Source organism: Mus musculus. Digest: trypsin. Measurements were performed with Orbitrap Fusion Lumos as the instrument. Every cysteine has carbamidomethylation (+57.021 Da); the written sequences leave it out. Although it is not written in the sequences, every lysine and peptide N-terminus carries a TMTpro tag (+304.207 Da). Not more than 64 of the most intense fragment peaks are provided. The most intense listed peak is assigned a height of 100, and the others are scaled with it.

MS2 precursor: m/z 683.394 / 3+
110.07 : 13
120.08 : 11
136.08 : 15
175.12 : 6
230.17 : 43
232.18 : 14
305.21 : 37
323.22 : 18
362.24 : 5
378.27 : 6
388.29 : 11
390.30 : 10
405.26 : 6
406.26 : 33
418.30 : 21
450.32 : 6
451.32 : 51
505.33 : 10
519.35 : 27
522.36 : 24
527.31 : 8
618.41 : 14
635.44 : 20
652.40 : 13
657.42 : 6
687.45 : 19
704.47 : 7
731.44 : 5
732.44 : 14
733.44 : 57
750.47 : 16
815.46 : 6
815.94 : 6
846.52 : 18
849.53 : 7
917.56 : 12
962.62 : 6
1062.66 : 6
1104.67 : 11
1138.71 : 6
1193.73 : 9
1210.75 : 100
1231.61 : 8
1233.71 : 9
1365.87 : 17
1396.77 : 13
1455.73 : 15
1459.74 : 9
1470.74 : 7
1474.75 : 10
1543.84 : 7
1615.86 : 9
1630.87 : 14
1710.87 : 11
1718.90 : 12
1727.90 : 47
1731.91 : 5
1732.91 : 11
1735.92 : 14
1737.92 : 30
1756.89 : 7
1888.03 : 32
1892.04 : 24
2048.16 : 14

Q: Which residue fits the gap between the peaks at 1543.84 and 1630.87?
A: Subtraction gives 87.03, which matches the residue mass of serine (S) (87.03).

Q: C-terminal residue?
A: K, that is, lysine.

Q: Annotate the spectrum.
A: 451.32: y(1); 305.21: intact tag; 418.30: b(1); 687.45: y(3)-NH3; 136.08: immonium Y; 1630.87: y(11); 2048.16: p; 652.40: b(3); 1396.77: y(9); 1104.67: y(7); 120.08: immonium F; 390.30: a(1); 505.33: b(2); 1233.71: y(8); 1231.61: b(8); 1543.84: y(10); 704.47: y(3); 815.94: y(11)^2+; 815.46: b(4)

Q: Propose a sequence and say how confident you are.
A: LSFYETGEIPRK (prob. 99%)

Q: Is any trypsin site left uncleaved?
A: Yes; the enzyme missed 1, after R11.

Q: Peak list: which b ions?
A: b1, b2, b3, b4 and b8.

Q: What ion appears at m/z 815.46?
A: What appears at m/z 815.46 is b(4), namely the first 4 residues (LSFY), charge 1+.